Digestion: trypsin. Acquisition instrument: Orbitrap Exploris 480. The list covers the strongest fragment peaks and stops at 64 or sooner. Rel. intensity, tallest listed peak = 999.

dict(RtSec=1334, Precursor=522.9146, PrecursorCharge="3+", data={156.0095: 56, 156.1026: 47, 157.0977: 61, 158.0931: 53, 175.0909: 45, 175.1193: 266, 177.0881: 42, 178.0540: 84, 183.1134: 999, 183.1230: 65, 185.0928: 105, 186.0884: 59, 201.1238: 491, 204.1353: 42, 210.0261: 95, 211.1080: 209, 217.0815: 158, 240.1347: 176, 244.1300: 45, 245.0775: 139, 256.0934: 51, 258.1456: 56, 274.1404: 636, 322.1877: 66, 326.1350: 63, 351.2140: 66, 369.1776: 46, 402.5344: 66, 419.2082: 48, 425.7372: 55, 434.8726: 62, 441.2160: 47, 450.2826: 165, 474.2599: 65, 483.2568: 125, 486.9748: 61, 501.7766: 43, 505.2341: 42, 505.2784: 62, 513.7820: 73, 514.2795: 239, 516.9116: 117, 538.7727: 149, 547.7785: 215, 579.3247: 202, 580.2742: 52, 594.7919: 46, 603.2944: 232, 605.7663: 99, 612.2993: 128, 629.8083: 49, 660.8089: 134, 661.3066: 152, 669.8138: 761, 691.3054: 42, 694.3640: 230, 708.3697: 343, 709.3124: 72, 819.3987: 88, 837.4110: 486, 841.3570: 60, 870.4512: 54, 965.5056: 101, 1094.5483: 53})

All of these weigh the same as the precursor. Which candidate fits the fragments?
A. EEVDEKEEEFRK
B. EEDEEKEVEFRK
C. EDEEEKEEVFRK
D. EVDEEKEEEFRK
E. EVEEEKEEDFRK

Option D: EVDEEKEEEFRK. Matches (b and y ions) = 9 for A, 2 for B, 2 for C, 11 for D and 3 for E.

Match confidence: confident, 99%
Assignments: 669.81 = y10 2+; 201.12 = a2; 837.41 = y6; 708.37 = y5; 603.29 = y9-H2O 2+; 547.78 = y8 2+; 211.11 = b2-H2O; 579.32 = y4; 240.13 = internal-EK-H2O; 450.28 = y3; 217.08 = internal-DE-CO; 661.31 = y10-H2O 2+ isotope; 538.77 = y8-H2O 2+; 245.08 = internal-DE; 660.81 = y10-H2O 2+; 612.30 = y9 2+; 483.26 = y7 2+; 516.91 = p-H2O 3+; 965.51 = y7; 819.40 = y6-H2O; 326.14 = b3-H2O; 841.36 = b7-H2O; 258.15 = internal-EK; 1094.55 = y8; 419.21 = y6 2+